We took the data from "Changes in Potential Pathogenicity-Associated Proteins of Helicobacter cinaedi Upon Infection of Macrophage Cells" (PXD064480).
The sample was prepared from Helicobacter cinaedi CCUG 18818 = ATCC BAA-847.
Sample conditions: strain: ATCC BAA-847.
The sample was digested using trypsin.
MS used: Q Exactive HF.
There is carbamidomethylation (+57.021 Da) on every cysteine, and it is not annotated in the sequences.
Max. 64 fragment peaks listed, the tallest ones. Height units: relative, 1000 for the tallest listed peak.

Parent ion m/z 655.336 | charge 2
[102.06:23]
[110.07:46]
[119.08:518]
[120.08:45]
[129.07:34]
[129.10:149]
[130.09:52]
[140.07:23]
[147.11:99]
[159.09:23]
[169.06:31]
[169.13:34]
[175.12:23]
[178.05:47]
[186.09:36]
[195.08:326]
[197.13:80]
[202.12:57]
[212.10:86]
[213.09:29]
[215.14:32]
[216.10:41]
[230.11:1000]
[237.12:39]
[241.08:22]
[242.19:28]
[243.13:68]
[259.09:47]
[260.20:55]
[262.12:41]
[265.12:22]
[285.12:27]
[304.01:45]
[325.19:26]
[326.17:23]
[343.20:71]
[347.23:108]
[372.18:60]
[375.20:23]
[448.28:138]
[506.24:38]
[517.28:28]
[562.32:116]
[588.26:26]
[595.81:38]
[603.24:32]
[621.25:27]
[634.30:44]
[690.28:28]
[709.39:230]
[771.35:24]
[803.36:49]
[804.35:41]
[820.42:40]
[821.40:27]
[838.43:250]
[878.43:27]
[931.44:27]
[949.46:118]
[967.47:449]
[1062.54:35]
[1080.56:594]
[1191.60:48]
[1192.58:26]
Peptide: TQIEEFNTSLK (99%)
Modifications: none
Formula: C57H92N14O21
Backbone bonds with an ion: 9 of 10
Protein match: Periplasmic protein (HCBAA847_1321, A0AAI8MNI8)
Organism: Helicobacter cinaedi
Observed mass: 1308.657 Da
Residues whose order the peaks leave open: T1-Q2
Peak assignments:
m/z 147.11: y1
m/z 260.20: y2
m/z 347.23: y3
m/z 448.28: y4
m/z 562.32: y5
m/z 709.39: y6
m/z 838.43: y7
m/z 967.47: y8
m/z 1080.56: y9
m/z 230.11: b2
m/z 343.20: b3
m/z 129.10: y1-H2O
m/z 130.09: y1-NH3
m/z 242.19: y2-H2O
m/z 820.42: y7-H2O
m/z 821.40: y7-NH3
m/z 949.46: y8-H2O
m/z 1062.54: y9-H2O
m/z 595.81: y10-H2O(2+)
m/z 212.10: b2-H2O
m/z 213.09: b2-NH3
m/z 325.19: b3-H2O
m/z 326.17: b3-NH3
m/z 202.12: a2
m/z 215.14: IE-CO internal
m/z 216.10: NT internal
m/z 243.13: IE internal
m/z 262.12: FN internal
m/z 372.18: IEE internal
m/z 102.06: immonium E
m/z 120.08: immonium F